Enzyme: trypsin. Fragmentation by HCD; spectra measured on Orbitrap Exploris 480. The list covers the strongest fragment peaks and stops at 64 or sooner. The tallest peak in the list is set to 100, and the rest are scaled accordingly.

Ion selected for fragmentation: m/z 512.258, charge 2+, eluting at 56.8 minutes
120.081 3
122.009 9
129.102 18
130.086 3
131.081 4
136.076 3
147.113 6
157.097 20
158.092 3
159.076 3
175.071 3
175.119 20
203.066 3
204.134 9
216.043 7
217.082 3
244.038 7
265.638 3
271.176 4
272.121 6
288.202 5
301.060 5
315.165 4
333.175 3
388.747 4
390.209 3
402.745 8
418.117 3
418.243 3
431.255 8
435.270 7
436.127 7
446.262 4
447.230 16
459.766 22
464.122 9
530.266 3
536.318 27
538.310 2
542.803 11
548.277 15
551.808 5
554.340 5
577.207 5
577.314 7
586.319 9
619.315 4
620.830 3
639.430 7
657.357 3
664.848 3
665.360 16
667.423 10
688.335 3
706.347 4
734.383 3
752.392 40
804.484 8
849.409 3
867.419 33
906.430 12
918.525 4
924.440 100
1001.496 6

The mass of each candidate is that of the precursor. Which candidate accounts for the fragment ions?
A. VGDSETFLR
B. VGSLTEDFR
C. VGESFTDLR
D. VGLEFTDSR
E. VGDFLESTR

A. Looking at matched b and y ions, we get 10 for A, 5 for B, 6 for C, 5 for D and 7 for E.

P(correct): 99%
Fragment assignments: 120.08 (imm(F)), 129.10 (a2), 157.10 (b2), 158.09 (y1-NH3), 175.07 (int(DS-CO)), 175.12 (y1), 203.07 (int(DS)), 217.08 (int(SE)), 271.18 (y2-NH3), 272.12 (b3), 288.20 (y2), 418.24 (y3-NH3), 435.27 (y3), 536.32 (y4), 665.36 (y5), 734.38 (y6-H2O), 752.39 (y6), 867.42 (y7), 906.43 (y8-H2O), 924.44 (y8)
Probably co-isolated: RVLGQLHGGPSSC(mmts)SATGTNR (4+, m/z 511.75): 390.21 (y3), 447.23 (y4), 548.28 (y5), 554.34 (b5), 619.32 (y6), 667.42 (b6), 706.35 (y7), 804.48 (b7), 918.53 (b9)